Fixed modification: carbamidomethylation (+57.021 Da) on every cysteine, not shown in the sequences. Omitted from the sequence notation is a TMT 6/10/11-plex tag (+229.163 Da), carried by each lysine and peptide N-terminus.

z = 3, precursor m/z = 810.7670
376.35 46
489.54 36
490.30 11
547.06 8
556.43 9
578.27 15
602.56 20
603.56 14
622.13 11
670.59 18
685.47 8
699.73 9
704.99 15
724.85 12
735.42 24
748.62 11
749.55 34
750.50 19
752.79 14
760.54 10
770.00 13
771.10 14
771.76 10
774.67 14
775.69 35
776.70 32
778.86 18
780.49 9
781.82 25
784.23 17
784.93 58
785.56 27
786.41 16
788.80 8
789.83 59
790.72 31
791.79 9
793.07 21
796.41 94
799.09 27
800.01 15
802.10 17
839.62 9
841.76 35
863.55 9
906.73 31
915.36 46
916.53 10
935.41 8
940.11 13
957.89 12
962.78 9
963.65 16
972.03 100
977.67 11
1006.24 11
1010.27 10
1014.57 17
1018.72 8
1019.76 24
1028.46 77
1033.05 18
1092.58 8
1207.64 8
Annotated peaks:
- 376.35: y1 +K
- 489.54: y2 +I
- 602.56: y3 +L
- 749.55: y4 +M[+15.9949]
- 977.67: y6 +DI
- 796.41: y12++
- 578.27: b3 +HPN
- 839.62: b5 +FN
- 556.43: b8++ +GNT
- 670.59: b10++ +LD
- 784.93: b12++ +ND
- 841.76: b13++ +I
- 915.36: b14++ +M[+15.9949]
- 1028.46: b16++ +LI
- 1207.64: b9-NH3
- 962.78: b15-H2O++
- 750.50: y4 13C
Proposed peptide: HPNFNGNTLDNDIM[+15.9949]LIK
Certainty: very strong, 99%
Modified residues: oxidation on M14
Formula: C101[13C]8H174N26[15N]2O32S
Explained intensity: 39%
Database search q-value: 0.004
Source protein: Trypsin (P00761)
Protein positions: 81-97
Neutral mass: 2429.279 Da
Order taken from the database: H1-N3, F4-N5, G6-T8, L9-D10

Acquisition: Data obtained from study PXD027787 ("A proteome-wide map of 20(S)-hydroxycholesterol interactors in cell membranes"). Species of origin: Mus musculus. The sample: strain: NIH3T3; material: cell lysate; extract: biotinylated 20(S)-hydroxycholesterol probe pulldown; method: TMT6plex labelling, real-time search. Digestion of the proteins employed trypsin. Fragmentation mode: CID. Fragment tolerance: 0.5 m/z.